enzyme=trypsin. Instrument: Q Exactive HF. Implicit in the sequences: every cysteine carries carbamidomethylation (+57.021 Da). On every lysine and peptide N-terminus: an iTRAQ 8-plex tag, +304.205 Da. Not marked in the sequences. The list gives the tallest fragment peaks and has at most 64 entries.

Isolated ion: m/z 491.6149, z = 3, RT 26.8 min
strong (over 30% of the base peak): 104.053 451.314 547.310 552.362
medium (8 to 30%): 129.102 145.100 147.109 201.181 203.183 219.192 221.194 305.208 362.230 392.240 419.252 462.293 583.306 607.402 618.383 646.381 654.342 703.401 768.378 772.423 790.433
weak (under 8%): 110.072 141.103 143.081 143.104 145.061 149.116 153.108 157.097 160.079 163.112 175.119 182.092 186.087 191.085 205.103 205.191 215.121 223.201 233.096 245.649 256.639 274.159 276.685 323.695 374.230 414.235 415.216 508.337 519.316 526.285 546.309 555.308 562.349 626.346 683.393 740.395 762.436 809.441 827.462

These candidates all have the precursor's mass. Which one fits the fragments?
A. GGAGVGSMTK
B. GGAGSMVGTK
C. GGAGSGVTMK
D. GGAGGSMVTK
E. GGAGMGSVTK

A fits best.

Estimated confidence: very high, 99%
Peaks accounted for: b4 = 547.310, y1 = 451.314, Imm-M = 104.053, y2 = 552.362, b2 = 419.252, b6 = 703.401, b1 = 362.230, b7-18 = 772.423, b5 = 646.381, a5 = 618.383, internal-GV-28 = 129.102, b7 = 790.433, whole tag = 305.208, a3 = 462.293, y3 = 683.393, internal-GV = 157.097, a7 = 762.436, a4 = 519.316, internal-MT = 233.096, y5^2+ = 414.235, internal-GAG = 186.087, y5-18 = 809.441, y2^2+ = 276.685, y5 = 827.462, internal-GS = 145.061